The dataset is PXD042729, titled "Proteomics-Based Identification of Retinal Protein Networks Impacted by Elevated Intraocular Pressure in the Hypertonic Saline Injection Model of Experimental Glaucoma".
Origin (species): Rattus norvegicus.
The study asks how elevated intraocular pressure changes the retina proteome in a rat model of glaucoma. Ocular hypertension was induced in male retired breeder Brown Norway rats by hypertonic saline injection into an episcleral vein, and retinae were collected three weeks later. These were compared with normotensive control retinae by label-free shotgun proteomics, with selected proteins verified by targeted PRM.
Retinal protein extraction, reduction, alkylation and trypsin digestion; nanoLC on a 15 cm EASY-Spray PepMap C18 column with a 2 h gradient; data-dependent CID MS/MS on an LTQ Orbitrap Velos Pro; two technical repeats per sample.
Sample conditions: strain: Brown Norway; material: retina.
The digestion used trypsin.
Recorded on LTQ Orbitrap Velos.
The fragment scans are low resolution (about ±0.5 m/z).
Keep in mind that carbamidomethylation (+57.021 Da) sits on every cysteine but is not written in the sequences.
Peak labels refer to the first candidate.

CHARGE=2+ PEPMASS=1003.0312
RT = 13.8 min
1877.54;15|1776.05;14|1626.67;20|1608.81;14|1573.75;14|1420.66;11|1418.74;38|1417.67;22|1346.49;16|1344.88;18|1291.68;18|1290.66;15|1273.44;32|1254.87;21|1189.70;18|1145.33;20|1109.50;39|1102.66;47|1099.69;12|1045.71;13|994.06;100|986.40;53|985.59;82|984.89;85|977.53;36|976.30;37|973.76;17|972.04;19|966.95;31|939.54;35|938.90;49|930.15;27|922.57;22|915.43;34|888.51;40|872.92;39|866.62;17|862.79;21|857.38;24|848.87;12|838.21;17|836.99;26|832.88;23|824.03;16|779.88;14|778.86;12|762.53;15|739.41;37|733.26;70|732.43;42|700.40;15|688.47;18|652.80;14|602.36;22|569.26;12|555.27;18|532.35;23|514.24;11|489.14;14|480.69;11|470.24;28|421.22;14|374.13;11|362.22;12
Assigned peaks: 362.22 (y3), 470.24 (b4-H2O), 514.24 (y5-H2O), 532.35 (y5), 569.26 (b5-H2O), 732.43 (y7), 824.03 (y15^2), 938.90 (y17^2), 994.06 (prec-H2O^2), 1102.66 (y10), 1189.70 (y11), 1290.66 (y12), 1344.88 (b12), 1418.74 (y13)
Peptide: ETKEVQTSELKAEVASQK
Match confidence: 99%
Lower-ranked matches: none close
Formula: C84H145N23O33 | Precursor mass error: +5.2 ppm | Matched intensity: 25% | Cleavages seen: 10 of 17 | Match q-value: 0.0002 | Protein: Erythrocyte membrane protein band 4.1-like 2 (Epb41l2, A0A0G2K162) | Residues whose order the peaks leave open: T2-K3, E4-V5, E9-K11, V14-A15, S16-K18